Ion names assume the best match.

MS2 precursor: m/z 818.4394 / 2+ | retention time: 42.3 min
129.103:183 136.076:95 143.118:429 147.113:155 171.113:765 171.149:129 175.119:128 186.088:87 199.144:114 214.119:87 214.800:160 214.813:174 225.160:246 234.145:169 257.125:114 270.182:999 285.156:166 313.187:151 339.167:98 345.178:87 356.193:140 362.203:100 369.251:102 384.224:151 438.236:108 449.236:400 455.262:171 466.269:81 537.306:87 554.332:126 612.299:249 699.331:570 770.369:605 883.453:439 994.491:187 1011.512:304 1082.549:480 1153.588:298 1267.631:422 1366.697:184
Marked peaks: y1 at 147.113, y2 at 234.145, y3 at 362.203, y4 at 449.236, y5 at 612.299, y6 at 699.331, y7 at 770.369, y8 at 883.453, y9 at 1011.512, y10 at 1082.549, y11 at 1153.588, y12 at 1267.631, y13 at 1366.697, b2 at 171.113, b3 at 270.182, b4 at 369.251, b6 at 554.332, y1-H2O at 129.103, y3-NH3 at 345.178, y9-NH3 at 994.491, b5-NH3 at 466.269, b6-NH3 at 537.306, a2 at 143.118, int(VV-CO) at 171.149, int(NA) at 186.088, int(VV) at 199.144, int(VN) at 214.119, int(NAA) at 257.125, int(VNA) at 285.156, int(VVN) at 313.187, int(VNAA) at 356.193, int(VVNA) at 384.224, imm. Y at 136.076
First choice: AVVVNAAQLASYSQSK [99%]
Mods: none; Theoretical neutral mass: 1634.8628 Da; Precursor error: +0.9 ppm; Cleavages seen: 14 of 15; Neutral mass: 1634.864 Da; Order not fixed by the main ion series: A1-V2

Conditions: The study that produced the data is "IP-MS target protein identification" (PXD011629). Experimental condition: material: SDS-PAGE gel band of immunoprecipitate; treatment: immunoprecipitation with monoclonal antibody; extract: antibody pull-down, in-gel digest. Peptides were generated by digestion with trypsin. Fragmentation technique: HCD.